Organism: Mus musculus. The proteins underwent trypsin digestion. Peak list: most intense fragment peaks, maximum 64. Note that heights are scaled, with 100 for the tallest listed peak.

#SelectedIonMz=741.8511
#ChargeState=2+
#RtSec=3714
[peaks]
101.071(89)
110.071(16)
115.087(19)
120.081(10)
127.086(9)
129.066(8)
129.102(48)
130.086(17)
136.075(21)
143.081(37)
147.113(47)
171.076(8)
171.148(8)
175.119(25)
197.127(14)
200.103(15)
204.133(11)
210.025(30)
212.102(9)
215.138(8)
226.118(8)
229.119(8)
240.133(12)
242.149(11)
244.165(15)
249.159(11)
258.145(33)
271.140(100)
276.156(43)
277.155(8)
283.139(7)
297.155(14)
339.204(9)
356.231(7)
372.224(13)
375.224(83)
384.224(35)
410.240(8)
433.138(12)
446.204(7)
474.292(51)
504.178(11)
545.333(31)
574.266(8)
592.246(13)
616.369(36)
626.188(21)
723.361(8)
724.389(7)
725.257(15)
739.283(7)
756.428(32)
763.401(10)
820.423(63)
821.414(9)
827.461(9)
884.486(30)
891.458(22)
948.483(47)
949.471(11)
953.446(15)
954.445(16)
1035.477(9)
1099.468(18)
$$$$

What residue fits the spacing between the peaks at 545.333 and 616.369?
Between the peaks lies a gap of 71.036, matching alanine (A), for which the residue mass is 71.037.

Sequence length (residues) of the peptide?
Residues: 15.

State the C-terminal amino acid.
Residue: lysine (K).

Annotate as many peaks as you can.
147.11	y1 +K
276.16	y2 +E
375.22	y3 +V
474.29	y4 +V
545.33	y5 +A
616.37	y6 +A
763.40	y7 +M[Oxidation]
820.42	y8 +G
891.46	y9 +A
948.48	y10 +G
1099.47	y11 +C[Trioxidation]
143.08	b2 +AA
271.14	b3 +Q
384.22	b4 +L
129.10	y1-H2O
130.09	y1-NH3
258.15	y2-H2O
756.43	y8-CH4SO
827.46	y9-CH4SO
884.49	y10-CH4SO
1035.48	y11-CH4SO
115.09	a2
356.23	a4
129.07	GA internal
200.10	AQ internal
229.12	VE internal
242.15	QL internal
101.07	imm Q

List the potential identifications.
AAQLC[Trioxidation]GAGM[Oxidation]AAVVEK
Estimated probability: 90%